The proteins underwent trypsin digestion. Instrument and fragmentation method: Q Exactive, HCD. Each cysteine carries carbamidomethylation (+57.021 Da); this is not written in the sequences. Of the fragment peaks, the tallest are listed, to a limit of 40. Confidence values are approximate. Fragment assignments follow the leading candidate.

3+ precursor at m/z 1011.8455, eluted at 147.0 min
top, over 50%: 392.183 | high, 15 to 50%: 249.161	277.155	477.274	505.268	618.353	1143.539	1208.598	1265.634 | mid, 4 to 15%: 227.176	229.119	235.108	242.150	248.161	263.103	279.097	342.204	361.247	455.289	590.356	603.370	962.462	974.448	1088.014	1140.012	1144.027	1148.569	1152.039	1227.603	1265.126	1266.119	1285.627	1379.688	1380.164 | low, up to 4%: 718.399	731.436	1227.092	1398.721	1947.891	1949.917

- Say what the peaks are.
    248.161 y2 +TK
  361.247 y3 +L
  603.370 y5 +LE
  718.399 y6 +D
  962.462 y8 +ED
  1148.569 y10 +SV
  1285.627 y11 +H
  1398.721 y12 +L
  1947.891 y17
  974.448 y17^2+
  1088.014 y19^2+ +NL
  1152.039 y20^2+ +Q
  1265.126 y22^2+ +IL
  277.155 b2 +IY
  392.183 b3 +D
  505.268 b4 +I
  618.353 b5 +I
  731.436 b6 +L
  1143.539 y20-17^2+
  249.161 a2
  477.274 a4
  590.356 a5
  227.176 internal II
  229.119 internal DI
  242.150 internal LQ
  279.097 internal YD
  342.204 internal DII
  455.289 internal DIIL
  1265.634 y22^2+ isotope

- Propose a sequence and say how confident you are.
    IYDIILQNLSDMSELHSVEDDLELTK: high, 99%

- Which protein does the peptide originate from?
  Signal recognition particle subunit SRP68 (NEMVEDRAFT_v1g131967, A7SU98), residues 376 to 401.

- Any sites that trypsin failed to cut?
  No site was missed.

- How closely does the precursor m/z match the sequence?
  +8.1 ppm, based on a calculated m/z of 1011.8373.

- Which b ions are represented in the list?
  b2, b3, b4, b5 and b6.